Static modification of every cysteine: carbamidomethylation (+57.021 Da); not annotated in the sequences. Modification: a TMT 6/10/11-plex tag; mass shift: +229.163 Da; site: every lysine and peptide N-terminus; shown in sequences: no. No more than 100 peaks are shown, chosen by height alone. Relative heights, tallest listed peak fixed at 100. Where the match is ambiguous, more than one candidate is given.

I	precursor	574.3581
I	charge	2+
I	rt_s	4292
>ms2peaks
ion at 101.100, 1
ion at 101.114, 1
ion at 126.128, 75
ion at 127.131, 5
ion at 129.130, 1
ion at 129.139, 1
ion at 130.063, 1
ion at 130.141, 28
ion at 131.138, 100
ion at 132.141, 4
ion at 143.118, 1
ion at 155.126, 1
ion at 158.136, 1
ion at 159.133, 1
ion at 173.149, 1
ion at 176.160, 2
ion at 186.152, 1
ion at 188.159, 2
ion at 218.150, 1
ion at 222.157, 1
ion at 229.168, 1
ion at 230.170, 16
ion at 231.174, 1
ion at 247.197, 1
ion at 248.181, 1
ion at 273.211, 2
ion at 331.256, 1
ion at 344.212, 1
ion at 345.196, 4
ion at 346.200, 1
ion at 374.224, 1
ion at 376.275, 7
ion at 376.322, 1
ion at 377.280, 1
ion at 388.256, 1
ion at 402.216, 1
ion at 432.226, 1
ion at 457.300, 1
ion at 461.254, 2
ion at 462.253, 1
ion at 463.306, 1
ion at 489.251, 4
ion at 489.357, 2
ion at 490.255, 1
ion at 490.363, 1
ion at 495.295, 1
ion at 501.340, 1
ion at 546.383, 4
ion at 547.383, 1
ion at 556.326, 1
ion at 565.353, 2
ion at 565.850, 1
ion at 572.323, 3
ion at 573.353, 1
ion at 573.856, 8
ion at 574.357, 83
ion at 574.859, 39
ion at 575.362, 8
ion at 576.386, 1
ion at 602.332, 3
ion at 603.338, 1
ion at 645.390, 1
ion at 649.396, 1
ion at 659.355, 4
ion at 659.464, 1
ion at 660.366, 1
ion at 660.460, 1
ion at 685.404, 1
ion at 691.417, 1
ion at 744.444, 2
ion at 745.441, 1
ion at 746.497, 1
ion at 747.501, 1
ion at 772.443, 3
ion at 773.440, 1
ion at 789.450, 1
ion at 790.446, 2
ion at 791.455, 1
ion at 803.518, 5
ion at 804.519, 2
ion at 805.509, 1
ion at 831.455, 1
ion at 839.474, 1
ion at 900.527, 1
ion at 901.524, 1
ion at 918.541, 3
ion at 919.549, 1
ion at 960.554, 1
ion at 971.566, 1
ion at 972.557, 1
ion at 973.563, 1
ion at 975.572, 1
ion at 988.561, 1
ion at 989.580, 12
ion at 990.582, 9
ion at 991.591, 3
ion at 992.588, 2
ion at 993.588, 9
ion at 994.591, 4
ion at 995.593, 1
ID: DGSLGLK
Assignment confidence: 0.99
Molecular formula: C45[13C]8H92N10[15N]2O15
Calculated monoisotopic mass: 1146.7014 Da
Precursor mass error: +0.2 ppm
Backbone bonds with an ion: 6 of 6
Precursor neutral mass: 1146.702 Da
Fragment ions: reporter ion at 126.128, reporter ion at 127.131, reporter ion at 129.130, reporter ion at 129.139, reporter ion at 130.141, reporter ion at 131.138, reporter ion isotope at 132.141, intact tag at 230.170, intact tag isotope at 231.174, b1 at 345.196, b1 isotope at 346.200, a2 at 374.224, y1 at 376.275, y1 isotope at 377.280, b2 at 402.216, a3 at 461.254, a3 isotope at 462.253, b3 at 489.251, y2 at 489.357, b3 isotope at 490.255, y2 isotope at 490.363, y3 at 546.383, y3 isotope at 547.383, prec-H2O++ at 565.353, prec-H2O++ isotope at 565.850, prec++ at 574.357, prec++ isotope at 574.859, prec++ 2nd isotope at 575.362, b4 at 602.332, b4 isotope at 603.338, b5 at 659.355, y4 at 659.464, a6 at 744.444, a6 isotope at 745.441, y5 at 746.497, y5 isotope at 747.501, b6 at 772.443, b6 isotope at 773.440, y6 at 803.518, y6 isotope at 804.519

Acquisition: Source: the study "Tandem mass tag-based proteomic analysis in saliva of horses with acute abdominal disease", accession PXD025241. Sample organism: Equus caballus. The sample: material: saliva; mixed conditions: acute abdominal disease and healthy horses with pooled internal standard. The digest was prepared with trypsin. MS instrument: Q Exactive Plus.